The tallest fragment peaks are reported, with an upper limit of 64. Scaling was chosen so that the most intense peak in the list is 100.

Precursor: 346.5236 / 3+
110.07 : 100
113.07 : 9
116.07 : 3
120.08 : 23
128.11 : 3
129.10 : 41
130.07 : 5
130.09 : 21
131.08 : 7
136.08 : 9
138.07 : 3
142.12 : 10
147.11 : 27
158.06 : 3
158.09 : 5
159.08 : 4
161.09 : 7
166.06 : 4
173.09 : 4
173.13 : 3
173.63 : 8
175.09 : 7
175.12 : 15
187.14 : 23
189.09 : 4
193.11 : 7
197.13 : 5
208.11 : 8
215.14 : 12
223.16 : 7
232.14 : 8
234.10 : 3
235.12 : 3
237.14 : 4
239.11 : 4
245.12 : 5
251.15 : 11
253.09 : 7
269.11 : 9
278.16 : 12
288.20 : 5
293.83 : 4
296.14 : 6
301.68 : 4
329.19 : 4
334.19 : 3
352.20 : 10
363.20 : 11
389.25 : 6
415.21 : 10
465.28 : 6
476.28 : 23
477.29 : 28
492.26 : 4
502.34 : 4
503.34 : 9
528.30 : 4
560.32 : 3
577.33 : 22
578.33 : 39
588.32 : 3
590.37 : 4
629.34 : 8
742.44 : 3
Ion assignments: 110.07 = H immonium | 129.10 = y1-18 | 147.11 = y1 | 130.09 = y1-17 | 278.16 = y2 | 352.20 = int THL | 415.21 = y3 | 208.11 = y3^2 | 629.34 = y5 | 131.08 = a2 | 296.14 = b3 | 465.28 = int HLTL | 159.08 = b2 | 293.83 = y7^3 | 492.26 = b5-18 | 528.30 = y4 | 742.44 = y6 | 334.19 = int THL-18
Peptide call: GTHLTLHMK
Posterior probability: 99%
Modified residues: none
Formula: C45H76N14O12S
Theoretical neutral mass: 1036.5488 Da
Error: +0.2 ppm
Explained intensity: 41%
Bond coverage: 7 of 8
Taxon: Bombyx mori
Stretches of unproven order: G1-T2

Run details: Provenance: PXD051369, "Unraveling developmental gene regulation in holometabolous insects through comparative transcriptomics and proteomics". The sample material stems from Bombyx mori. Sample details: material: whole animal; time: egg, freshly laid (white); stage: egg. The protease here was trypsin. Acquisition: HCD on Orbitrap Exploris 480.